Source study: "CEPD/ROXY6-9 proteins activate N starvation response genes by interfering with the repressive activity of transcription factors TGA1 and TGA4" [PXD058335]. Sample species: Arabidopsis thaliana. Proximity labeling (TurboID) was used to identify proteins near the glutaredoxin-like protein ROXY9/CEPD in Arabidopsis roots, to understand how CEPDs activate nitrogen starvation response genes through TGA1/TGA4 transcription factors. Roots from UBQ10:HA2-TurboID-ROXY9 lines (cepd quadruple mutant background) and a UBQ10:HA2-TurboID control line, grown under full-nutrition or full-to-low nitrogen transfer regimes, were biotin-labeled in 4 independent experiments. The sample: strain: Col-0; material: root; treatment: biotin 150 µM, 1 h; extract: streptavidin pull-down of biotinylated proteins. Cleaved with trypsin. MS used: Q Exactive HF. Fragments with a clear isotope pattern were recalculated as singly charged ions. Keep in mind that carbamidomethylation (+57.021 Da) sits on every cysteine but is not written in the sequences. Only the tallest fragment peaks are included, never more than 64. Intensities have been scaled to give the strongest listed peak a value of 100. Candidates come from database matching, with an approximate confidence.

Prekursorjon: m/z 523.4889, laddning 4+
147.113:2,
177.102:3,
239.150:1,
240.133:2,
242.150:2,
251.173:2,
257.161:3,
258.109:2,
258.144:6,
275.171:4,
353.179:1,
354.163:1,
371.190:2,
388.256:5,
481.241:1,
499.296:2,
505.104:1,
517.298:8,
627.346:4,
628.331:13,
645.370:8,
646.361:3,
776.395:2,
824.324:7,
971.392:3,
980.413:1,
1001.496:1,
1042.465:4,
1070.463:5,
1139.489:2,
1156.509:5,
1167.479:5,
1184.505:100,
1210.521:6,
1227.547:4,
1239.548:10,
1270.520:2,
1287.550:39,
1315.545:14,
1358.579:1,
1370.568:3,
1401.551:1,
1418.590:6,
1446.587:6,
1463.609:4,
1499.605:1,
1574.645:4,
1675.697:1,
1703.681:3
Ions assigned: y1 147.113, a2 177.102, LQ internal 242.150, y2-H2O 257.161, QE internal 258.109, y2-NH3 258.144, y2 275.171, QEI-H2O internal 353.179, QEI internal 371.190, y3 388.256, y4 517.298, y5-H2O 627.346, y5-NH3 628.331, y6 776.395, b7 824.324, b8 971.392, a9 1042.465, b9 1070.463, a10 1156.509, b10-NH3 1167.479, b10 1184.505, a11 1287.550, b11 1315.545, a12 1418.590, b12 1446.587, b13 1574.645, a14 1675.697, b14 1703.681
Rank 1: GFLQQPDFVNMMQEIQK with a calcium ion in place of two protons (+37.947 Da) (unlocalised) [90%]